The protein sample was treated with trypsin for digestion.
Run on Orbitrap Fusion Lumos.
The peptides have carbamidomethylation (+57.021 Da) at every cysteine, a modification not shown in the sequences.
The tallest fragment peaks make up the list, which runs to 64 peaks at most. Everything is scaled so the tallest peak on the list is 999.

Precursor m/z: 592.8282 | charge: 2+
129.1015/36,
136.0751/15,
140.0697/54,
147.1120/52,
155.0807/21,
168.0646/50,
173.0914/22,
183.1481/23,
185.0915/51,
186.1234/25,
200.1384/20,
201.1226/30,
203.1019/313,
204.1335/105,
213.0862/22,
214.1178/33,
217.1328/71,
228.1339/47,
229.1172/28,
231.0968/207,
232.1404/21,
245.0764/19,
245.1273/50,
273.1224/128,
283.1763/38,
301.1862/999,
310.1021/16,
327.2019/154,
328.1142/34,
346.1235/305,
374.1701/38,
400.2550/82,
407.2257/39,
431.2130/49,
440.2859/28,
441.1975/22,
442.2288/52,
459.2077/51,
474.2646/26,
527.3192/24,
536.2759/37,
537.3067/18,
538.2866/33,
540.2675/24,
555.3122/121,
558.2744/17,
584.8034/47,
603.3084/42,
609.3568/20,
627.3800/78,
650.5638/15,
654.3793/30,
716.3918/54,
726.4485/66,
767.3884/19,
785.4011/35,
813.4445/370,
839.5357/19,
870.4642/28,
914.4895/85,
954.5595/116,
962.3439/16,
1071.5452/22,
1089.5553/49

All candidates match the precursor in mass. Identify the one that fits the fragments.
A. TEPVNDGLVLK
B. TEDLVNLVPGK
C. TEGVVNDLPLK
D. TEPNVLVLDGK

B

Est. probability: 99%
Ions assigned: 129.10 (y1-18), 147.11 (y1), 155.08 (internal-PG), 186.12 (y2-18), 200.14 (internal-NL-28), 201.12 (internal-DL-28), 203.10 (a2), 204.13 (y2), 213.09 (b2-18), 214.12 (internal-VN), 228.13 (internal-NL), 229.12 (internal-DL), 231.10 (b2), 245.08 (internal-ED), 283.18 (y3-18), 301.19 (y3), 327.20 (internal-LVN), 328.11 (b3-18), 346.12 (b3), 400.26 (y4), 431.21 (a4), 440.29 (internal-LVNL), 441.20 (b4-18), 442.23 (internal-DLVN), 459.21 (b4), 540.27 (b5-18), 558.27 (b5), 627.38 (y6), 726.45 (y7), 767.39 (b7-18), 785.40 (b7), 839.54 (y8), 954.56 (y9)